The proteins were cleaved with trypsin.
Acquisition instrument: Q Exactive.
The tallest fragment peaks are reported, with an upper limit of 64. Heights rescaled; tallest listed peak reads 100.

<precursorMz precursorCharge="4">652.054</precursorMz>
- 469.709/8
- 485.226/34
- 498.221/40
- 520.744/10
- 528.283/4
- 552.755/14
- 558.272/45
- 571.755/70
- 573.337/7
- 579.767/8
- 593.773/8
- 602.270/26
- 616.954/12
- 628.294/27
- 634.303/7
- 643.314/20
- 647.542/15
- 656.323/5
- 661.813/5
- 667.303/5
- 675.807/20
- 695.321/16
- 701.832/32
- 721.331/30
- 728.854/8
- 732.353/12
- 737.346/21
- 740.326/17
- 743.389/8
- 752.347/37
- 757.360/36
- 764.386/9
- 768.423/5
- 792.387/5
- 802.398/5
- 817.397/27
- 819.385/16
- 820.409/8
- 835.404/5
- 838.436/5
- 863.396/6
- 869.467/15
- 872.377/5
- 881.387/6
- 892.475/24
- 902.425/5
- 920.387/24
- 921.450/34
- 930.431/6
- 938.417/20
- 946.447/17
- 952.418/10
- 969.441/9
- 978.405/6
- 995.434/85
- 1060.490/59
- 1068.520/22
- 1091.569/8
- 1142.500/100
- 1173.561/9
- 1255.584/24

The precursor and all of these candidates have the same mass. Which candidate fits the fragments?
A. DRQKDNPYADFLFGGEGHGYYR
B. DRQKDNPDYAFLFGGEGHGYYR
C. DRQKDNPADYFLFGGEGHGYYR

It's B: DRQKDNPDYAFLFGGEGHGYYR. A count of matched b and y ions gives 20 for A, 23 for B and 21 for C.

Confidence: 0.99
What each peak is:
mz,ion
1142.500,y10
995.434,y9
571.755,y10 2+
558.272,y4
498.221,y9 2+
752.347,y6
757.360,b6
485.226,b8 2+
701.832,y12 2+
628.294,y11 2+
602.270,b10 2+
920.387,y8-H2O
1255.584,y11
737.346,y13 2+
675.807,b11 2+
643.314,b5
938.417,y8
740.326,b6-NH3
695.321,y5
647.542,precursor-H2O 4+
616.954,y16 3+
732.353,b12 2+
952.418,b8-NH3
969.441,b8
469.709,y8 2+
881.387,y7
978.405,y9-NH3
863.396,y7-H2O
667.303,b11-NH3 2+
528.283,b4